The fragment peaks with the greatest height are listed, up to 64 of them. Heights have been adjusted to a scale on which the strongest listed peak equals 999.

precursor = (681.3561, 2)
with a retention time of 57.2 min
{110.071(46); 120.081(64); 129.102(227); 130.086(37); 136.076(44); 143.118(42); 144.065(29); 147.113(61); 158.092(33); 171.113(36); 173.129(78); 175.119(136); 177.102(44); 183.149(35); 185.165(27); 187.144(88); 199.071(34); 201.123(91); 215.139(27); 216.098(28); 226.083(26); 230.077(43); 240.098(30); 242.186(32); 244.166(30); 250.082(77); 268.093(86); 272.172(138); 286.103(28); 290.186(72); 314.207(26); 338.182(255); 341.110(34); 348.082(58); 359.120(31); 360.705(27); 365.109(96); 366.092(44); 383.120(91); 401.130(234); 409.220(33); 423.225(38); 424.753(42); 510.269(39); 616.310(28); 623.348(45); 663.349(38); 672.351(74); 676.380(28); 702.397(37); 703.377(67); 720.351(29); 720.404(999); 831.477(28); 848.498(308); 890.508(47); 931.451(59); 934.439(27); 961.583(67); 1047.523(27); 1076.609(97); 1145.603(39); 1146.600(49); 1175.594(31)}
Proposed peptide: [Acetyl]-ENDIKPLTSFR
Conf.: high, 99%
PTMs: acetylation on the N-terminus | Molecular formula: C60H96N16O20 | Mass error: -0.8 ppm | Bonds covered: 8 of 10 | Organism: Homo sapiens | Stretches of unproven order: E1-N2, S9-F10
Peak identities: imm. F (120.081), a1 (144.065), y1-NH3 (158.092), y1 (175.119), int(LT-CO) (187.144), int(LT) (215.139), int(ND) (230.077), int(IK) (242.186), b2-H2O (268.093), b2 (286.103), y6++ (360.705), b3-H2O (383.120), b3 (401.130), y3 (409.220), y7++ (424.753), y4 (510.269), y5 (623.348), precursor-H2O++ (672.351), y6-H2O (702.397), y6-NH3 (703.377), y6 (720.404), y7-NH3 (831.477), y7 (848.498), y8 (961.583), y9 (1076.609)

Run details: Organism(s): Homo sapiens. Conditions of this sample: clinical group: histologically normal; time: adult; material: CD8+ T cells; extract: SDS-PAGE gel protein fractionation; method: gel fractionation, LTQ Orbitrap Elite; fraction: 13. The peptides result from digestion with trypsin. Tandem mass spectra were obtained by HCD.